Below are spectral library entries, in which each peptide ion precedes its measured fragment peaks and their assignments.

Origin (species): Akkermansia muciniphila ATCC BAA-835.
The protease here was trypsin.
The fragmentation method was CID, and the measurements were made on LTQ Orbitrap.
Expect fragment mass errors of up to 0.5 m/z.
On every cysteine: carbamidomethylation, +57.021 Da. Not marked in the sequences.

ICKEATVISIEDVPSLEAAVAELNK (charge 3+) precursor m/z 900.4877
339.90 104
457.80 226
496.25 148
503.10 189 y4
575.30 116
603.83 134
614.51 170
621.50 214 y12++
622.90 155 b11++
624.23 153
637.60 105
657.24 193
664.19 473
671.10 439 y13++
672.51 182
673.78 129
680.52 409 b12++
683.49 110
686.41 164
707.96 164
725.87 134
728.15 132 y14++
754.10 132
778.30 515 b14++
790.23 106
792.80 127 y15++
800.92 143
806.99 151
814.53 116
815.62 284
816.39 138
820.16 158
827.83 117
836.09 233
863.60 163
879.33 277
882.32 180
883.41 207
944.05 215
960.52 181
969.74 106
988.30 149
1048.96 239
1063.09 106
1063.99 196
1066.58 126
1067.83 243
1098.37 110
1099.44 117 b21++
1123.02 171
1132.09 107
1134.76 138
1211.27 247
1213.75 169 y23++
1224.51 192
1241.48 999 y12
1242.45 430 y12 M+1
1276.59 128
1278.20 308
1364.78 128
1443.87 116
1455.36 202
1541.78 230
1625.98 171
Assignment confidence: high, 90%

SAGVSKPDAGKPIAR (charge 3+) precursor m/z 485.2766
158.92 59 b2
215.89 125 b3
287.03 77
314.60 47
315.27 39
349.08 43
356.75 565 y7++
376.37 41
385.10 83
411.90 47
414.11 39 y8++
421.27 43
432.54 455 y13+++
433.55 60
435.21 52
439.30 54
440.60 53
451.39 172
453.66 71
454.63 80
455.72 40
456.40 490 y4 or y14+++
457.59 83
462.75 122 y9++
463.76 83
464.86 106
467.14 175
467.84 58
472.84 152
473.67 56
474.71 62
475.62 206
476.50 121
478.50 246
479.38 66
479.99 40
490.73 46
499.35 55
510.17 40
526.77 100 y10++
548.76 44
553.05 45
563.76 217
564.39 47
565.64 53
570.28 999 y11++
571.41 73
588.91 50
595.80 55
601.38 83
618.81 48
620.07 97 y12++
627.57 72
628.34 104
648.34 751 y13++
649.52 125
657.71 59
658.45 60
667.29 73
684.26 273 y14++
742.19 260 b8
743.38 56 b8 M+1
840.03 66
923.94 41
Assignment confidence: very high, 99%